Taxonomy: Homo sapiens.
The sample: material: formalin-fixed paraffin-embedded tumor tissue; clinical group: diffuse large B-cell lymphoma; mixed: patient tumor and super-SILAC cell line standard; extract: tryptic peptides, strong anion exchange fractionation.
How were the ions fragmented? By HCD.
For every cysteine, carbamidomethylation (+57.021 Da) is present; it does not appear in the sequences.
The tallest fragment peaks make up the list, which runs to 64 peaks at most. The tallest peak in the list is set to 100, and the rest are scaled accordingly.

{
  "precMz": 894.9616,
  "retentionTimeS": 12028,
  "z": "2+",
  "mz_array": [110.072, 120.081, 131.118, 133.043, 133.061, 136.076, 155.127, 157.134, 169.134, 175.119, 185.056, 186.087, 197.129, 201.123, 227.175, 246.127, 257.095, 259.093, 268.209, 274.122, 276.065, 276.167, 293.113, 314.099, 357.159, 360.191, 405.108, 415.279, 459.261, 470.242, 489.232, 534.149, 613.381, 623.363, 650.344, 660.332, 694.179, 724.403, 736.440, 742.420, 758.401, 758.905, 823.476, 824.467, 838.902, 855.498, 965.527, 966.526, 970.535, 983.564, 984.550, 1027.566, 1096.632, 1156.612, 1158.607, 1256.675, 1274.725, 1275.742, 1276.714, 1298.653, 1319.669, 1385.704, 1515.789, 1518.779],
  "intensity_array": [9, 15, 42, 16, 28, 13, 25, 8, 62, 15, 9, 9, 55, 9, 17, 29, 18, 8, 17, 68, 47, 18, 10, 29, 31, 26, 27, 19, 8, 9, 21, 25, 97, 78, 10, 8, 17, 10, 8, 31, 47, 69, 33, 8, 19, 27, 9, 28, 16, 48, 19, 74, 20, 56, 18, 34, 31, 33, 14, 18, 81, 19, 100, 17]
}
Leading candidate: ICPVYEGFSLPHLTR
Reliability: 99%
Mods: only the fixed ones
Monoisotopic mass: 1787.9029 Da
Share of listed intensity explained: 46%
Backbone bonds with an ion: 10 of 14
Protein's organism: Homo sapiens
Neutral mass: 1787.909 Da
Order taken from the database: I1-C2, P3-V4, P11-L13
Explained peaks:
- Imm-H, 110.072
- Imm-F, 120.081
- Imm-C(cam), 133.043
- Imm-Y, 136.076
- y1, 175.119
- a2, 246.127
- b2, 274.122
- y2, 276.167
- internal-CPV, 357.159
- internal-PVY, 360.191
- b4, 470.242
- internal-PVYE, 489.232
- y5, 623.363
- y11²⁺, 660.332
- y6, 736.440
- y13²⁺, 758.401
- y13²⁺ isotope, 758.905
- y7, 823.476
- y8, 970.535
- y9, 1027.566
- y10, 1156.612
- y11, 1319.669
- y13, 1515.789